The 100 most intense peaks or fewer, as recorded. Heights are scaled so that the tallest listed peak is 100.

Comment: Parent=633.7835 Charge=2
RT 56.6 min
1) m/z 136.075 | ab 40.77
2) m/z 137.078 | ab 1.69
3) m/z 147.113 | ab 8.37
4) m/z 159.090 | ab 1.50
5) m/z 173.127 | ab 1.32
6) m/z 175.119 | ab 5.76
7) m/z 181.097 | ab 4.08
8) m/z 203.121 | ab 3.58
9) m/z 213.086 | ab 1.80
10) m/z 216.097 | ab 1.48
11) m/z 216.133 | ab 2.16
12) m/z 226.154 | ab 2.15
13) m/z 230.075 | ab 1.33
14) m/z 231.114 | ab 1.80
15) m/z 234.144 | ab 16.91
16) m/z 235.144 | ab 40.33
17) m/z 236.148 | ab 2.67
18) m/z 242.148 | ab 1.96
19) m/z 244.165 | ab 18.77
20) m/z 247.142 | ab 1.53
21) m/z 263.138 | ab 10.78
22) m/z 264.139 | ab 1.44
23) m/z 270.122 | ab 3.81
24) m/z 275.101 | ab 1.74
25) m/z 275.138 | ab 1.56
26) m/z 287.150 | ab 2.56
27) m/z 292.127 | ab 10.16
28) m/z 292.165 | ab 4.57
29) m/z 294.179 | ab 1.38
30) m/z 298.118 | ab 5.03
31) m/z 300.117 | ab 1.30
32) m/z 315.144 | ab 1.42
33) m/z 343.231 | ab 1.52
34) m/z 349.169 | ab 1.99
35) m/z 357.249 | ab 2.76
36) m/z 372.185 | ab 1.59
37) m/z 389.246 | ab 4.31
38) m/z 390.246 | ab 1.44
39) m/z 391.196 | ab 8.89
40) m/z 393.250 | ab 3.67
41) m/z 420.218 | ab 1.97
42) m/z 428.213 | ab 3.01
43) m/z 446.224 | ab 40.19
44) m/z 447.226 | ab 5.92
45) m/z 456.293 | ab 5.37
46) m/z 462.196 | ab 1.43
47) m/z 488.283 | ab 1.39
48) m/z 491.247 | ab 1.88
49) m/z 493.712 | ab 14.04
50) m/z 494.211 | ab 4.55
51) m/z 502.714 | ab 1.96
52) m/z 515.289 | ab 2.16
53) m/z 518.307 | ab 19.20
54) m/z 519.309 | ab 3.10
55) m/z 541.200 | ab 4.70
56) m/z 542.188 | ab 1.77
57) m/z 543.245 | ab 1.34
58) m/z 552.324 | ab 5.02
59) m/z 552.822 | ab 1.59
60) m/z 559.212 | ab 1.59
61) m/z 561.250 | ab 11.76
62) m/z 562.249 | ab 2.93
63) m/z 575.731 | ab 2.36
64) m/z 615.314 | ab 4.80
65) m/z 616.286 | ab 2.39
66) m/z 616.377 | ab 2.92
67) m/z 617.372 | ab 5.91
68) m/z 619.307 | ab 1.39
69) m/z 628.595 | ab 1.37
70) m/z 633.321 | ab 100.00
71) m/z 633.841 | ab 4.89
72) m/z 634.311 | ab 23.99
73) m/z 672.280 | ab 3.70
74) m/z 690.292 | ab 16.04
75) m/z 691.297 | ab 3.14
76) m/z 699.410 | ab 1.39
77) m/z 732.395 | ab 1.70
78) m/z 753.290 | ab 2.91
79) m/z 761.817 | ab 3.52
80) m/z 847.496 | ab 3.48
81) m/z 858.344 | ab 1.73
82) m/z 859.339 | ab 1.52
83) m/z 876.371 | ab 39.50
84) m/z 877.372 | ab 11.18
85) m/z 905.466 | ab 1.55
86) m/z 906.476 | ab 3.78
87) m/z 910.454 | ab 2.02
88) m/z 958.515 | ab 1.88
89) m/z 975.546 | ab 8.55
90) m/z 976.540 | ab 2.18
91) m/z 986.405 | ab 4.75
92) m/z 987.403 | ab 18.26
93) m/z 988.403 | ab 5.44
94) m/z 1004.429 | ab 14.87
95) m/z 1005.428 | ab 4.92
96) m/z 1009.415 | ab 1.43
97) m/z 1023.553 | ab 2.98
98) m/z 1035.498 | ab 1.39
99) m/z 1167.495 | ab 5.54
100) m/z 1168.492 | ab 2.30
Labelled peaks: y1 = 147.11, y2 = 234.14, y3 = 349.17, y4 = 446.22, y5 = 561.25, y6 = 690.29, y7 = 876.37, y8 = 1004.43, y8^2+ = 502.71, y9 = 1167.50, b2 = 263.14, b3 = 391.20, y2-H2O = 216.13, y4-H2O = 428.21, y5-H2O = 543.25, y6-H2O = 672.28, y8-NH3 = 987.40, y8-H2O^2+ = 493.71, y9-NH3^2+ = 575.73, a2 = 235.14, DP internal = 213.09, QW-CO internal = 287.15, YQ internal = 292.13, PDS internal = 300.12, QW internal = 315.14, QWED internal = 559.21, Y immonium = 136.08, W immonium = 159.09, Y immonium iso1 = 137.08, a2 iso1 = 236.15, b2 iso1 = 264.14, y4 iso1 = 447.23, y8-H2O^2+ iso1 = 494.21, y5 iso1 = 562.25, y6 iso1 = 691.30, y7 iso1 = 877.37, y8-NH3 iso1 = 988.40, y8 iso1 = 1005.43, y9 iso1 = 1168.49
Peptide: VYQWEDPDSK (confidence 0.99)
Theoretical neutral mass: 1265.5564 Da; Error: -3.1 ppm; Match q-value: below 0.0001; Residues whose order the peaks leave open: none

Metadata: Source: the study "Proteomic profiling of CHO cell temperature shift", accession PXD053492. In terms of species, the sample is from Cricetulus griseus. Recorded for this sample: strain: CHO-K1 (monoclonal antibody producing); material: cells; medium: SFM-II; treatment: 37 °C (no shift). The protease used was trypsin. Spectra were acquired by HCD fragmentation; the instrument was Orbitrap Eclipse.